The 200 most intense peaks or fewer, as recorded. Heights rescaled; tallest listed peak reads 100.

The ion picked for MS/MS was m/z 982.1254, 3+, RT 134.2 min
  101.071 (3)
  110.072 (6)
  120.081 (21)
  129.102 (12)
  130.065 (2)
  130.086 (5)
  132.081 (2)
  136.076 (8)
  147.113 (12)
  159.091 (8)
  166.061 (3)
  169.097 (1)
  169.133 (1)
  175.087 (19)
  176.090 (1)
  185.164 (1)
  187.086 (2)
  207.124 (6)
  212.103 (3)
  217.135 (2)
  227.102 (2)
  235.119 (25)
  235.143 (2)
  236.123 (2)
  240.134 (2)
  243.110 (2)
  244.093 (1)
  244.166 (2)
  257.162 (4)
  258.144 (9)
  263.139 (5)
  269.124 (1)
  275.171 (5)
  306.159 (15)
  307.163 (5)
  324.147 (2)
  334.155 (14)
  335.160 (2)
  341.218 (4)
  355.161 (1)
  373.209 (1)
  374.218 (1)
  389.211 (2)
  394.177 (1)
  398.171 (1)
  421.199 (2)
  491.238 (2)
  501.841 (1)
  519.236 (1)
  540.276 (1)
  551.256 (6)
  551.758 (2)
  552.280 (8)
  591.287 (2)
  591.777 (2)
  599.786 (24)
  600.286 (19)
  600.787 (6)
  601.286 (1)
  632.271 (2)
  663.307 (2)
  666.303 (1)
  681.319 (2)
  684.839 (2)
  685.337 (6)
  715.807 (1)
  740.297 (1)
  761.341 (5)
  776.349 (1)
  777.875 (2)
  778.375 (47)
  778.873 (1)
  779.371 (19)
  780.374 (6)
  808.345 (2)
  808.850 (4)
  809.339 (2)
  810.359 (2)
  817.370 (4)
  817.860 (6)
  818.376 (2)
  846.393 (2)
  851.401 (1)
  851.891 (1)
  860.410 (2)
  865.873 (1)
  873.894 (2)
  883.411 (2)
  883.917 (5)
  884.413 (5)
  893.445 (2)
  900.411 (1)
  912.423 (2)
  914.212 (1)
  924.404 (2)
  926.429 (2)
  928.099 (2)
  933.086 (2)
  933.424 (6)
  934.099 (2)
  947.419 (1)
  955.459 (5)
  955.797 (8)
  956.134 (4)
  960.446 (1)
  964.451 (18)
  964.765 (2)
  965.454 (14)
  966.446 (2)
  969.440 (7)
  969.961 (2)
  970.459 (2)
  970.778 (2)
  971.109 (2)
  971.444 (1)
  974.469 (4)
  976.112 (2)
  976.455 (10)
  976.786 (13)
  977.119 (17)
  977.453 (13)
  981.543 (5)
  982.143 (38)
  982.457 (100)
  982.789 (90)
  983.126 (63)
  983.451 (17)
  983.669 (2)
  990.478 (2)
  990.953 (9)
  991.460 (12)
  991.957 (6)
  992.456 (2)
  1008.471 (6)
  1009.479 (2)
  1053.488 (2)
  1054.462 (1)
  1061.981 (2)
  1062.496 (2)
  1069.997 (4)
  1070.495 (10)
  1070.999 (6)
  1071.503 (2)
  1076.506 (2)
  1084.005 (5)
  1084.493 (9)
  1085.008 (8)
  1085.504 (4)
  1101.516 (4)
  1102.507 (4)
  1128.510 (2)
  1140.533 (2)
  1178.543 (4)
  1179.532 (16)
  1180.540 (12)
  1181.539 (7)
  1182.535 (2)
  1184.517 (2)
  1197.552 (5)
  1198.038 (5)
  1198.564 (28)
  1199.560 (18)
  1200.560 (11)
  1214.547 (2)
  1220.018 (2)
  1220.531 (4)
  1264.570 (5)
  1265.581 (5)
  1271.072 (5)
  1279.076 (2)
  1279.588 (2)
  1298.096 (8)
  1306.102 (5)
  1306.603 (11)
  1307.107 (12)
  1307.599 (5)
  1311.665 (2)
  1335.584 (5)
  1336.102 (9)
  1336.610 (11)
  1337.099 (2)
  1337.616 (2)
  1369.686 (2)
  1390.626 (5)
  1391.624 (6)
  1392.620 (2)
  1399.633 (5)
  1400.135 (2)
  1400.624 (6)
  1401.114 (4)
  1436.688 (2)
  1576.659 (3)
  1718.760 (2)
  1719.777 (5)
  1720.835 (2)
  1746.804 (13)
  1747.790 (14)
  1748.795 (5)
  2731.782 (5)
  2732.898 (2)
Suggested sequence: FWANFARN[Deamidated]GNPNGEGLPHWPEYNQK (highly likely, 85%); or FWANFARNGN[Deamidated]PNGEGLPHWPEYNQK (less likely, 10%)
Too few site-determining ions to place the modification firmly.
Molecular formula: C135H182N38O38; Matched intensity: 51%; Protein's organism: Homo sapiens; Residues whose order the peaks leave open: F1-W2, A3-N4, A6-R7, G9-N10, P11-N12, G13-E14
Peaks accounted for (first sequence): 101.071 [immonium Q] | 110.072 [immonium H] | 120.081 [immonium F] | 129.102 [y1-H2O] | 130.086 [y1-NH3] | 136.076 [immonium Y] | 147.113 [y1] | 159.091 [immonium W] | 207.124 [PH-CO internal] | 212.103 [NP internal] | 227.102 [PE internal] | 235.119 [PH internal] | 236.123 [PH internal 13C] | 243.110 [NQ internal] | 244.093 [GEG internal] | 257.162 [y2-H2O] | 258.144 [y2-NH3] | 269.124 [GNP internal] | 275.171 [y2] | 306.159 [a2] | 307.163 [a2 13C] | 324.147 [HW internal] | 334.155 [b2] | 335.160 [b2 13C] | 389.211 [y3] | 421.199 [PHW internal] | 491.238 [a4] | 519.236 [b4] | 551.256 [y8 2+] | 551.758 [y8 2+ 13C] | 552.280 [y4] | 599.786 [y9 2+] | 600.286 [y9 2+ 13C] | 600.787 [y9 2+ 13C2] | 601.286 [y9 2+ 13C3] | 632.271 [PEYNQ internal] | 663.307 [y5-H2O] | 666.303 [b5] | 681.319 [y5] | 684.839 [y11 2+] | 715.807 [b13-NH3 2+] | 761.341 [y6-NH3] | 777.875 [y13 2+] | 778.375 [y6] | 779.371 [y6 13C] | 780.374 [y6 13C2] | 808.345 [b15-H2O 2+] | 808.850 [b15-NH3 2+] | 810.359 [PHWPEY internal] | 817.370 [b15 2+] | 873.894 [b16 2+] | 883.411 [y15 2+] | 883.917 [y15 2+ 13C] | 884.413 [y15 2+ 13C2] | 893.445 [b7] | 947.419 [y7-NH3] | 960.446 [y17-NH3 2+] | 964.451 [y7] | 965.454 [y7 13C] | 976.112 [p-H2O 3+] | 976.455 [p-NH3 3+] | 976.786 [p-NH3 3+ 13C] | 977.119 [p-NH3 3+ 13C2] | 977.453 [p-NH3 3+ 13C3] | 990.478 [b8-H2O] | 990.953 [b18 2+] | 991.460 [b8-NH3] | 992.456 [b8-NH3 13C] | 1008.471 [b8] | 1009.479 [b8 13C] | 1084.005 [b19 2+] | 1084.493 [y8-NH3] | 1085.504 [y8-NH3 13C] | 1101.516 [y8] | 1179.532 [b10] | 1180.540 [b10 13C] | 1181.539 [b10 13C2] | 1182.535 [b10 13C3] | 1198.564 [y9] | 1199.560 [y9 13C] | 1200.560 [y9 13C2] | 1306.102 [y23 2+] | 1306.603 [y23 2+ 13C] | 1307.107 [y23 2+ 13C2] | 1307.599 [y23 2+ 13C3] | 1311.665 [y10] | 1335.584 [b23 2+] | 1390.626 [b12] | 1391.624 [b12 13C] | 1392.620 [b12 13C2] | 1399.633 [b24 2+] | 1400.135 [b24 2+ 13C] | 1746.804 [b16]

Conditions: The sample derives from Homo sapiens. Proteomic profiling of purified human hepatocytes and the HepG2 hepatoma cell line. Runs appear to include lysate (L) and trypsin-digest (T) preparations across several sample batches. Conditions of this sample: method: Q Exactive, LC-MS/MS. Enzymatic digestion was performed using trypsin. Frag. method: HCD.